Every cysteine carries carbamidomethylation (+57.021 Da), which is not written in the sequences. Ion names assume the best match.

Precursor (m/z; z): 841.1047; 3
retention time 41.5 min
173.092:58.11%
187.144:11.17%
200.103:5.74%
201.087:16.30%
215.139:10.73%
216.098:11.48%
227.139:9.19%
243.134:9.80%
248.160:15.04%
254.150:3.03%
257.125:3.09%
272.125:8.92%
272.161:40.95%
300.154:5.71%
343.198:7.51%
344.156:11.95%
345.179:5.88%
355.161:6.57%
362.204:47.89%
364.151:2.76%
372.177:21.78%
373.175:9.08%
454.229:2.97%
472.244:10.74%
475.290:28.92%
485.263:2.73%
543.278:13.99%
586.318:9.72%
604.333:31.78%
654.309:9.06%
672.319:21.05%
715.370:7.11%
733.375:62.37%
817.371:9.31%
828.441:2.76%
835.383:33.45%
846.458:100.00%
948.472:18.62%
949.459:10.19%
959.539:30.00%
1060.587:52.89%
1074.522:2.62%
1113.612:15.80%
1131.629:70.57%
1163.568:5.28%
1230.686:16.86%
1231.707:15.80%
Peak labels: b2 at 173.092, internal TI-CO at 187.144, internal AQ at 200.103, internal AE at 201.087, internal TI at 215.139, internal NT at 216.098, internal IE at 243.134, y2 at 248.160, b3-H2O at 254.150, internal GAQ at 257.125, internal AEA at 272.125, b3 at 272.161, internal VAE at 300.154, b4 at 343.198, internal SGAQ at 344.156, y3-NH3 at 345.179, y3 at 362.204, internal AEY at 364.151, internal IEE at 372.177, b5-H2O at 454.229, b5 at 472.244, y4 at 475.290, internal IIEE at 485.263, b6 at 543.278, y5-H2O at 586.318, y5 at 604.333, b7-H2O at 654.309, b7 at 672.319, y6-H2O at 715.370, y6 at 733.375, b8-H2O at 817.371, y7-H2O at 828.441, b8 at 835.383, y7 at 846.458, b9 at 948.472, y8 at 959.539, y9 at 1060.587, b11-H2O at 1074.522, y10-H2O at 1113.612, y10 at 1131.629, b12 at 1163.568, y11 at 1230.686
Best match: TAVAEAEYLSGAQVATIIEELNTK (0.99)
Mods: none; Calculated monoisotopic mass: 2520.2959 Da; Precursor error: -1.4 ppm; Bond coverage: 19 of 23; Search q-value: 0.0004; Taxon: Leishmania mexicana; Measured neutral mass: 2520.292 Da

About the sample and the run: Origin (species): Leishmania mexicana MHOM/GT/2001/U1103. Conditions of this sample: run type: fraction series; time: promastigote stage; material: deflagellated cell bodies; extract: detergent-soluble (1% octylglucoside supernatant); fraction: gel slice 3. Peptides were generated by digestion with trypsin. Run on Q Exactive.